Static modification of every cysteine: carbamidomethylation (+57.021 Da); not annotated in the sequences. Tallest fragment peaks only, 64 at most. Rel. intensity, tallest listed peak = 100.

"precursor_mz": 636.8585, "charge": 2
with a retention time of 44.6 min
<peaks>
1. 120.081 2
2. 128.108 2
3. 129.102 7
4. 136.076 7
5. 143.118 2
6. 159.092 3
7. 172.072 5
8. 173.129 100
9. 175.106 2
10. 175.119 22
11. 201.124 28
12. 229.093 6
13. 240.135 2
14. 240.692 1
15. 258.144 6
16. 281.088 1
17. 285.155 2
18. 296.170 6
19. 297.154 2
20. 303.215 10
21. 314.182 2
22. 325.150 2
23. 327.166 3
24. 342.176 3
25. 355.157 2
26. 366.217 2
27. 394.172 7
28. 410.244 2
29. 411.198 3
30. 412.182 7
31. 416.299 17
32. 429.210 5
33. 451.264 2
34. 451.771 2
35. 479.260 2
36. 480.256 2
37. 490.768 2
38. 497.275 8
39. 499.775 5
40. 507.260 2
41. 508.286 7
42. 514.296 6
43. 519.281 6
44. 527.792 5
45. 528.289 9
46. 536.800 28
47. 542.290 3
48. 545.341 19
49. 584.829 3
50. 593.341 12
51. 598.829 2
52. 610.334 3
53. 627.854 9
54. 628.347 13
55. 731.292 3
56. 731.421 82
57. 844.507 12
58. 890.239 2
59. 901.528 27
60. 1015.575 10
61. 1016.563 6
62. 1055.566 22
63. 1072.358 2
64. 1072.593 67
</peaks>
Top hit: SLGNGIWELKR (prob. 0.99)
Elemental formula: C57H93N17O16 | Calculated mass: 1271.6986 Da | Error: +3.0 ppm | Intensity explained: 86% | Source protein: Cytoplasmic tyrosine-protein kinase BMX (BMX, P51813) | Protein positions: 404-414 | Neutral mass: 1271.702 Da
Fragment ions: 173.129 [a2]; 731.421 [y5]; 1072.593 [y9]; 536.800 [y9++]; 201.124 [b2]; 901.528 [y7]; 175.119 [y1]; 1055.566 [y9-NH3]; 545.341 [y4]; 416.299 [y3]; 628.347 [precursor-NH3++]; 844.507 [y6]; 593.341 [y10++]; 303.215 [y2]; 1015.575 [y8]; 627.854 [precursor-H2O++]; 528.289 [y9-NH3++]; 412.182 [b5-NH3]; 508.286 [y8++]; 514.296 [a6]; 258.144 [b3]; 229.093 [internal GNG]; 172.072 [internal GN]; 499.775 [y8-NH3++]; 429.210 [b5]; 527.792 [y9-H2O++]; 342.176 [internal LGNG]; 411.198 [b5-H2O]; 159.092 [immonium W]; 584.829 [y10-NH3++]; 542.290 [b6]; 366.217 [y5++]; 451.264 [y7++]; 285.155 [internal LGN]; 240.135 [b3-H2O]

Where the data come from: Species: Homo sapiens. Fragmentation was done with HCD.